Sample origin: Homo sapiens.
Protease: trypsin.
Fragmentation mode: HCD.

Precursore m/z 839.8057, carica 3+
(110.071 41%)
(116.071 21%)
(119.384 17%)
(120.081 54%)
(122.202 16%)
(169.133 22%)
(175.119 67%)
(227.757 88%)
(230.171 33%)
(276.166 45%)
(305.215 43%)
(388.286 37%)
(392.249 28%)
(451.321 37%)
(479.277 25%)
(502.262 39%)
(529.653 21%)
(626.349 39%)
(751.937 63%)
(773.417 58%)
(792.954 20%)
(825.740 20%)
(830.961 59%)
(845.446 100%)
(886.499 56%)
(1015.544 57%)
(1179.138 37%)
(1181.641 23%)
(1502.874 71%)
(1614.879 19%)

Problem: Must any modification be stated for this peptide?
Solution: Yes, this peptide has a TMTpro tag on the N-terminus and a TMTpro tag on K9.

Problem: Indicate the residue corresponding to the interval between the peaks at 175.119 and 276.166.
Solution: Here the gap is 101.047, a match for threonine (T) with its residue mass of 101.048.

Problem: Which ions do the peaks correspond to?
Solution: 845.446 = y7 | 1502.874 = y10 | 175.119 = y1 | 751.937 = y10^2 | 773.417 = b4 | 1015.544 = b6 | 886.499 = b5 | 120.081 = immonium F | 276.166 = y2 | 305.215 = intact tag | 502.262 = y4 | 626.349 = b3 | 392.249 = b1 | 479.277 = b2 | 1614.879 = y11-NH3

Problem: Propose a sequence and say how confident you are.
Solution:
1) [+304.2071]-SSFFIEPQK[+304.2071]PVFPETR, near certain, 99%

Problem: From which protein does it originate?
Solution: Chromosome alignment-maintaining phosphoprotein 1 (CHAMP1, Q96JM3), residues 482 to 497.

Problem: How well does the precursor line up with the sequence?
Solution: A theoretical m/z of 839.8048 puts the error at +1.1 ppm.